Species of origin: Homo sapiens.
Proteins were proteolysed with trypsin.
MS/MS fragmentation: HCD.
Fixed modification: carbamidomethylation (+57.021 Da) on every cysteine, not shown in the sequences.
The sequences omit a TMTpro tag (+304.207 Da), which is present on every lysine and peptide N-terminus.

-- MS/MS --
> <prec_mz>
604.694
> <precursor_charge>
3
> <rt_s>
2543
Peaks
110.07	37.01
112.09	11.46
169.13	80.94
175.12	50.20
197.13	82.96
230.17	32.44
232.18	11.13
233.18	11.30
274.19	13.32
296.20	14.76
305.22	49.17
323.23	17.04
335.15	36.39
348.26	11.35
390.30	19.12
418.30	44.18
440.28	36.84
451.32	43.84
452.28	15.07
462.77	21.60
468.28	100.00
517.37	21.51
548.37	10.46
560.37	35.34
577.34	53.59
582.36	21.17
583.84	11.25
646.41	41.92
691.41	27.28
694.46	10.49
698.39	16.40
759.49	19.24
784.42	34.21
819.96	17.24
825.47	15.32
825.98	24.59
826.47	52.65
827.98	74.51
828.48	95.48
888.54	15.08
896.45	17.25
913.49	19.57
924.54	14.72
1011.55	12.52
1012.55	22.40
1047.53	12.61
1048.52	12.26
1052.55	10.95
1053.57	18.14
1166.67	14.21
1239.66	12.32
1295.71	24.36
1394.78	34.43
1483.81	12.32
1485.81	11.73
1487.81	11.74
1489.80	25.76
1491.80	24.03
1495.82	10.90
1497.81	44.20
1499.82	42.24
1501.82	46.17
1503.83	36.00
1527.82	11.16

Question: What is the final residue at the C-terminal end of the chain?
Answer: R, that is, arginine.

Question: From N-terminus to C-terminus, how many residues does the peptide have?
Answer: 10 residues in total.

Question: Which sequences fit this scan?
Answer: IVQ(+0.98)LETESKR (99%)

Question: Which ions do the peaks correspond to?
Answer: 112.09: imm R-NH3; 175.12: y1; 305.22: intact tag; 390.30: a1; 418.30: b1; 462.77: y5 2+; 517.37: b2; 583.84: y7 2+; 646.41: b3; 694.46: y3; 759.49: b4; 888.54: b5; 924.54: y5; 1166.67: y7; 1295.71: y8; 1394.78: y9

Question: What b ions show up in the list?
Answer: b1, b2, b3, b4 and b5.

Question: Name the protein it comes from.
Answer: F-box only protein 5 (FBXO5, Q9UKT4), residues 105 to 114.

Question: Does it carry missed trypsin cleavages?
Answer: missed=1; after K9.